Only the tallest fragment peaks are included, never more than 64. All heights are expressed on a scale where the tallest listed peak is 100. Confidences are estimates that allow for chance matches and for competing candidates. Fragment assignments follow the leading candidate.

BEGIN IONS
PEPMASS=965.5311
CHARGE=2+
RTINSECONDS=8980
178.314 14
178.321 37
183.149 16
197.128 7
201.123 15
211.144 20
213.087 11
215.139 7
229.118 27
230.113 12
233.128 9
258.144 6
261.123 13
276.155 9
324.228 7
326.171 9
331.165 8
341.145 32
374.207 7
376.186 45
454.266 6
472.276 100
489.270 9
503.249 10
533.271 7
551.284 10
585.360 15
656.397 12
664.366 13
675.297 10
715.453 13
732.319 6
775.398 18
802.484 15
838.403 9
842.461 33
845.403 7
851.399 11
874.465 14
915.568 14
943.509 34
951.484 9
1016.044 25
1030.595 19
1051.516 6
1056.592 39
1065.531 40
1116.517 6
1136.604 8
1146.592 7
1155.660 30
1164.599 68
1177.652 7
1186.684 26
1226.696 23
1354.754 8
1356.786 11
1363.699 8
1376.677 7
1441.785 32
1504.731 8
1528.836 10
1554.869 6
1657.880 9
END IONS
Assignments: y2 at 276.155; y4 at 472.276; y5 at 585.360; y6 at 656.397; y8 at 842.461; y9 at 943.509; y10 at 1056.592; y11 at 1155.660; y12 at 1226.696; y13 at 1354.754; y14 at 1441.785; y15 at 1554.869; b2 at 229.118; b3 at 376.186; b4 at 489.270; b7 at 775.398; b8 at 874.465; y2-H2O at 258.144; y4-H2O at 454.266; a2 at 201.123; LP-CO internal at 183.149; PV internal at 197.128; LP internal at 211.144; LT internal at 215.139; PVE internal at 326.171
Matches: {"DLFISQAVLTGEALPVEK": 0.99}
Molecular formula: C88H144N20O28
Intensity explained: 50%
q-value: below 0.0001
Order not shown by the fragments: D1-L2, G11-E12, P15-V16, E17-K18

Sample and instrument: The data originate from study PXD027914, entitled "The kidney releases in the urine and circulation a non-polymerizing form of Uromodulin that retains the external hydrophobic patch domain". Conditions of this sample: organism: Homo sapiens; method: Orbitrap Fusion Lumos, trypsin digest, EThcD. The proteins were cleaved with trypsin. Fragmentation type: HCD.